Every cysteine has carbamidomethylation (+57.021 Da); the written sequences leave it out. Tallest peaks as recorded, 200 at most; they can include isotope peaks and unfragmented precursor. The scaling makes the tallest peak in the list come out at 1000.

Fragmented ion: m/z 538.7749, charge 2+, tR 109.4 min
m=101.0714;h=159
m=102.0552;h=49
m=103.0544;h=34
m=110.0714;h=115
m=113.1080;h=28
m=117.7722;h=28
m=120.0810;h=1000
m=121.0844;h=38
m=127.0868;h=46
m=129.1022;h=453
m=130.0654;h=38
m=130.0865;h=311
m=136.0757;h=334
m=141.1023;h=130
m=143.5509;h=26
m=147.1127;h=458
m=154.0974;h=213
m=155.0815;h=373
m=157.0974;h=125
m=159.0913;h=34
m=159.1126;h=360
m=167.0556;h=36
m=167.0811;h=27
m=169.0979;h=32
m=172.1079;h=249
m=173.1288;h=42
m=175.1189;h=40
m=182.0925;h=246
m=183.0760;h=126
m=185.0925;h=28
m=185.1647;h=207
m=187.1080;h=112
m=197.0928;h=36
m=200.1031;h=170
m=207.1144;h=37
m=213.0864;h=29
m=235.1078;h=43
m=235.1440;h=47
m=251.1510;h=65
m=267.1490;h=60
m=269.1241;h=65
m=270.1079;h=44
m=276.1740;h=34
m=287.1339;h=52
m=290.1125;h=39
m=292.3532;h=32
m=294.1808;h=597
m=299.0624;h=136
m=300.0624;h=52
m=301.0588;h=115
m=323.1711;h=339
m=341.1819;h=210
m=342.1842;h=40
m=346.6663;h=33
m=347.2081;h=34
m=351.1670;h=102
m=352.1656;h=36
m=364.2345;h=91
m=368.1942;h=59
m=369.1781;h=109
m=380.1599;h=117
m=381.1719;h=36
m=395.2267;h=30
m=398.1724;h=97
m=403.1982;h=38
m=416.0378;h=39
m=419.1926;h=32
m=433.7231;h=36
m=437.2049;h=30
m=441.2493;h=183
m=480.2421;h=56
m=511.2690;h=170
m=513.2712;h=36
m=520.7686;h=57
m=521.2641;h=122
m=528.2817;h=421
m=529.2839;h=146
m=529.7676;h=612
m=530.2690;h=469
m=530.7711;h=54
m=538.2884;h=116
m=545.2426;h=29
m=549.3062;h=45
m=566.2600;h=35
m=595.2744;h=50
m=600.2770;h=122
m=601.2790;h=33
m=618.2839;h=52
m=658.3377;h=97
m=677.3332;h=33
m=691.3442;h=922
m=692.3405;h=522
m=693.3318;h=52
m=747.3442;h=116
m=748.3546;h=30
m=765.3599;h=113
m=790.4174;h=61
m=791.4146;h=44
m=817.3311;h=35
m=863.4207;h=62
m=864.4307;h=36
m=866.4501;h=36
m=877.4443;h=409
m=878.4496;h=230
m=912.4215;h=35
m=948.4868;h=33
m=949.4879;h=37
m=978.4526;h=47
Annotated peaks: {"101.07": "a1+", "120.08": "imm(F)", "121.08": "imm(F) iso1", "129.10": "y1-H2O+", "130.09": "y1-NH3+", "136.08": "imm(Y)", "147.11": "y1+", "159.11": "internal-SV-CO", "169.10": "internal-SV-H2O", "172.11": "a2+", "182.09": "b2-H2O+", "183.08": "b2-NH3+", "187.11": "internal-SV", "200.10": "b2+", "207.11": "internal-SF-CO", "235.11": "internal-SF", "269.12": "b3-H2O+", "270.11": "b3-NH3+", "287.13": "b3+", "294.18": "y2+", "368.19": "b4-H2O+", "369.18": "b4-NH3+", "380.16": "internal-YSF-H2O", "398.17": "internal-YSF", "437.20": "internal-SVYS", "441.25": "y3+", "528.28": "y4+", "529.28": "y4+ iso1", "529.77": "precursor-H2O++", "530.27": "precursor-H2O++ iso1", "530.77": "precursor-H2O++ iso2", "545.24": "internal-YSFF", "618.28": "b6-H2O+", "691.34": "y5+", "765.36": "b7-H2O+", "790.42": "y6+", "791.41": "y6+ iso1", "877.44": "y7+", "878.45": "y7+ iso1", "912.42": "b8-H2O+", "948.49": "y8+", "949.49": "y8+ iso1"}
Match: QASVYSFFK - near certain, 99%
Formula: C52H73N11O14
Precursor neutral mass: 1075.535 Da

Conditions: Sample from Macaca mulatta. Peptides were generated by digestion with trypsin. How were the spectra acquired? On Q Exactive, using HCD.